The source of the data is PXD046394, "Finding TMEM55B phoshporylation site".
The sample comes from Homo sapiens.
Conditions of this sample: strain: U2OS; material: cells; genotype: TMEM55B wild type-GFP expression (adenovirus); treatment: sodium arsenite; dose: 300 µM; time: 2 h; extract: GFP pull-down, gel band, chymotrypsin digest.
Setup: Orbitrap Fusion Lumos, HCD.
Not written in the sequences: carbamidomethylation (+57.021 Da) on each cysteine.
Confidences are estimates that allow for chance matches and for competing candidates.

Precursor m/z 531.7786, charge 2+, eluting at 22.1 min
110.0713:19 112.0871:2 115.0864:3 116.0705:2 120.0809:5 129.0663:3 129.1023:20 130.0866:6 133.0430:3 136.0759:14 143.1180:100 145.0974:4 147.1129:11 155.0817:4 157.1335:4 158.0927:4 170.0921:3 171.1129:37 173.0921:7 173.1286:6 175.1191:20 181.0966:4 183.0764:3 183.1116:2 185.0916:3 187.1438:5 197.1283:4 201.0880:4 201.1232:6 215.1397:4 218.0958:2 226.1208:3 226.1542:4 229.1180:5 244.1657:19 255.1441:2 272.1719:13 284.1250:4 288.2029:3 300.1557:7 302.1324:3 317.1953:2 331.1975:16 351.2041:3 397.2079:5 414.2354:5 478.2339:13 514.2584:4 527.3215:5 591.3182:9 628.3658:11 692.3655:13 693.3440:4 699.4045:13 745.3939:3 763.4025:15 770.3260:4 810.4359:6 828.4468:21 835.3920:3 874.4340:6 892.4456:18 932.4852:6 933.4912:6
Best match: AVEATLM[Oxidation]SPK
Posterior probability: 99%
Protein's organism: Homo sapiens | Observed mass: 1061.543 Da
Explained peaks:
- y1, 147.1129
- y2, 244.1657
- y3, 331.1975
- y4, 478.2339
- y5, 591.3182
- y6, 692.3655
- y7, 763.4025
- y8, 892.4456
- b2, 171.1129
- b3, 300.1557
- y1-H2O, 129.1023
- y1-NH3, 130.0866
- y2-H2O, 226.1542
- y4-CH4SO, 414.2354
- y5-CH4SO, 527.3215
- y6-CH4SO, 628.3658
- y7-CH4SO, 699.4045
- y7-H2O, 745.3939
- y8-CH4SO, 828.4468
- y8-H2O, 874.4340
- a2, 143.1180
- internal AT-CO, 145.0974
- internal AT-H2O, 155.0817
- internal AT, 173.0921
- internal EA-H2O, 183.0764
- internal SP, 185.0916
- internal TL-CO, 187.1438
- internal TL-H2O, 197.1283
- internal EA, 201.0880
- internal VE-CO, 201.1232
- internal TL, 215.1397
- internal VE, 229.1180
- internal EAT-H2O, 284.1250
- internal EAT, 302.1324